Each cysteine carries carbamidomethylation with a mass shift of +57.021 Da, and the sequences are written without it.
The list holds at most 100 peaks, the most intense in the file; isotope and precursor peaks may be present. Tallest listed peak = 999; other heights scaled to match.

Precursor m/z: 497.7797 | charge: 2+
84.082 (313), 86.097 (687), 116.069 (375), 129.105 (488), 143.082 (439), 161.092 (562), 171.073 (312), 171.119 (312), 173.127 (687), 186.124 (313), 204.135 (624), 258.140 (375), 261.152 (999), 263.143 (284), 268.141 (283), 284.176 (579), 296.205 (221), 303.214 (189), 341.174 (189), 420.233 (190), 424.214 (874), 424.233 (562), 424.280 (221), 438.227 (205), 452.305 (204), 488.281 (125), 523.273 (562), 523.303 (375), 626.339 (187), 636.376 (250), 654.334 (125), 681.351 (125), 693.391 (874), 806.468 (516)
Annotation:
- 261.152: y3+
- 424.214: y4+
- 693.391: y7+
- 86.097: Imm-L/I
- 204.135: y2+
- 161.092: a2+
- 806.468: y8+
- 186.124: y2-H2O+
- 171.073: b2-H2O+
- 636.376: y6+
- 341.174: b4-H2O+
Plausible peptides:
1. TSLGLVYGGK [99%]
Elemental formula: C45H75N11O14
Calculated mass: 993.5495 Da
Error: -4.7 ppm
Backbone bonds with an ion: 6 of 9

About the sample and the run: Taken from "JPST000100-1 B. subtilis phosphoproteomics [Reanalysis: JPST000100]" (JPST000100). The material is from Bacillus subtilis. Experimental condition: extract: phosphopeptide enrichment. Cleavage enzyme: trypsin. Acquired on TripleTOF 5600.